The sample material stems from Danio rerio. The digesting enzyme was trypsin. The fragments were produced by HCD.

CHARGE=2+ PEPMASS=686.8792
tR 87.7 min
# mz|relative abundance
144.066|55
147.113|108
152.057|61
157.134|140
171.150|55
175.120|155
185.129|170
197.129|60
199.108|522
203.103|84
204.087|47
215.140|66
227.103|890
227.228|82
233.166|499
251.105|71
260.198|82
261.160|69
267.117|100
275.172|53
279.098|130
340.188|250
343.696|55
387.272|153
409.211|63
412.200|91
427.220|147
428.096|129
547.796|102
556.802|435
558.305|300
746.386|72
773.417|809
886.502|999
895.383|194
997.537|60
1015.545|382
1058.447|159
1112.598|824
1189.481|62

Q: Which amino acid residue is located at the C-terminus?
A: R, that is, arginine.

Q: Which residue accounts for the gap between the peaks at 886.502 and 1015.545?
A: The interval measures 129.043 and matches glutamate (E), residue mass 129.043.

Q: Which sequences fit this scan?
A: FIPELSPSDVIR
Estimated probability: 99%

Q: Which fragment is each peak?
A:
175.120,y1
387.272,y3
343.696,y6++
773.417,y7
886.502,y8
1015.545,y9
1112.598,y10
556.802,y10++
261.160,b2
997.537,y9-H2O
547.796,y10-H2O++
233.166,a2
199.108,internal PE-CO
227.103,internal PE
340.188,internal IPE
427.220,internal PELS

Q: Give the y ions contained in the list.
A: y1, y3, y6, y7, y8, y9 and y10.